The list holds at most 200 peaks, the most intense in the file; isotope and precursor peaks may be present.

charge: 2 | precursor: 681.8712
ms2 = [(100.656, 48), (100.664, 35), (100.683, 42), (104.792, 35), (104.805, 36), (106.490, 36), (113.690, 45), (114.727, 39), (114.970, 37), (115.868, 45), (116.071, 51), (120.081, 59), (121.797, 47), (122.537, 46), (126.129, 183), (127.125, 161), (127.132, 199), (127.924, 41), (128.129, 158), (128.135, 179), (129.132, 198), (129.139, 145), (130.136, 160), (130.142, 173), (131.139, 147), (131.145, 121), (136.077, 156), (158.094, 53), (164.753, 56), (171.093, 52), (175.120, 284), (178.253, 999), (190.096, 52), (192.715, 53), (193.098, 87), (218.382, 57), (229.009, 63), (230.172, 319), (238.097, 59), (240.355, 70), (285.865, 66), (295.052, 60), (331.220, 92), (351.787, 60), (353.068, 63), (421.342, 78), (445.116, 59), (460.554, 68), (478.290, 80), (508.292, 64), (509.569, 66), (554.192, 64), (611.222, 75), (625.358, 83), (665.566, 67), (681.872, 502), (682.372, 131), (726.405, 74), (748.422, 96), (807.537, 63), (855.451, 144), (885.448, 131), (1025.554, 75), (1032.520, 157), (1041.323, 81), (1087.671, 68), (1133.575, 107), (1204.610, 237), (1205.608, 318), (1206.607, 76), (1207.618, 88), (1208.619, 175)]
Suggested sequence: (tmt)-TFFTELGYR
Probability: 99%
Mods: a TMT 6/10/11-plex tag on the N-terminus
Formula: C62[13C]4H96N13[15N]O17
Theoretical neutral mass: 1361.7182 Da
Precursor error: +7.0 ppm
Share of listed intensity explained: 50%
Bonds covered: 7 of 8
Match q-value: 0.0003
From protein: CoA-substrate-specific enzyme activase (Dhaf_2933, B8FYN3)
Residues: 689-697
Stretches of unproven order: L6-G7
Explained peaks: 120.081 immonium F, 126.129 reporter, 127.125 reporter, 127.132 reporter, 128.129 reporter, 128.135 reporter, 129.132 reporter, 129.139 reporter, 130.136 reporter, 130.142 reporter, 131.139 reporter, 131.145 reporter, 136.077 immonium Y, 158.094 y1-NH3+, 175.120 y1+, 230.172 tag ion, 331.220 b1+, 478.290 b2+, 508.292 y4+, 625.358 b3+, 681.872 precursor++, 682.372 precursor++ isotope, 726.405 b4+, 855.451 b5+, 885.448 y7+, 1025.554 b7+, 1032.520 y8+

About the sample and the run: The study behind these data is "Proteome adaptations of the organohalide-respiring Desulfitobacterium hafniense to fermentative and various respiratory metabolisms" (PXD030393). The origin of the sample is Desulfitobacterium hafniense DCB-2. Sample details: strain: DCB-2; material: cells; extract: OFF-Gel peptide fraction; fraction: 08. Proteolysis was carried out with trypsin. For these measurements the instrument was Orbitrap Fusion Lumos and fragmentation was done by HCD.